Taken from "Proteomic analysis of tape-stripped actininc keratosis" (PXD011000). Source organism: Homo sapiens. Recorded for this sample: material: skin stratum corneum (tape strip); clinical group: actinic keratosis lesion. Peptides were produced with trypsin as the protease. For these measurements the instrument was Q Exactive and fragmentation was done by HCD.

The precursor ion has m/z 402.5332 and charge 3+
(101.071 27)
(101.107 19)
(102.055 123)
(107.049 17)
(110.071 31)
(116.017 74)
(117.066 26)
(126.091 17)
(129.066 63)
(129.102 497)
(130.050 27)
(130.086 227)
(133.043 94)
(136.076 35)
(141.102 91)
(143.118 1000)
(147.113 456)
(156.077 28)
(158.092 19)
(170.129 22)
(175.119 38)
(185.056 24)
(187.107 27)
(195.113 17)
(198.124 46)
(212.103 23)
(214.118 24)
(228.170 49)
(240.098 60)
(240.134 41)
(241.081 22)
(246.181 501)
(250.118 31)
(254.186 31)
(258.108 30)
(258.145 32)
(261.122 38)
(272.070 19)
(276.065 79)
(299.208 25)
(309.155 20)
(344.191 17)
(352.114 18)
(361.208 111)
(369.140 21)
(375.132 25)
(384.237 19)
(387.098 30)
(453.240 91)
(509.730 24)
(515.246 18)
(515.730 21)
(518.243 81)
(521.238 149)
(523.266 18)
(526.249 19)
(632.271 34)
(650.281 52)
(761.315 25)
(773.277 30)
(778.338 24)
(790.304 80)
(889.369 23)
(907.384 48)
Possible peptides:
  [Carbamidomethyl]-LKEQEC[Carbamidomethyl]DVK	0.90
Mods: carbamidomethylation on the N-terminus and carbamidomethylation on C6
Molecular formula: C49H84N14O19S
Theoretical neutral mass: 1204.5758 Da
Intensity explained: 79%
Bond coverage: 8 of 8
Source protein: Arginase-1 (ARG1, P05089)
Protein positions: 40-48
Protein's organism: Homo sapiens
Labelled peaks:
- imm Q, 101.07
- imm K, 101.11
- imm E, 102.06
- y1-H2O, 129.10
- y1-NH3, 130.09
- imm C(cam), 133.04
- b2-H2O(2+), 141.10
- a1, 143.12
- y1, 147.11
- y2-H2O, 228.17
- int. EQ-H2O, 240.10
- int. KE-H2O, 240.13
- y2, 246.18
- int. EQ, 258.11
- int. KE, 258.15
- y4(2+), 261.12
- int. C[Carbamidomethyl]D, 276.07
- b2, 299.21
- y3, 361.21
- int. C[Carbamidomethyl]DV, 375.13
- y8-NH3(2+), 509.73
- int. KEQE, 515.25
- y8(2+), 518.24
- y4, 521.24
- y5-H2O, 632.27
- y5, 650.28
- y6-NH3, 761.32
- y6, 778.34
- y7-H2O, 889.37
- y7, 907.38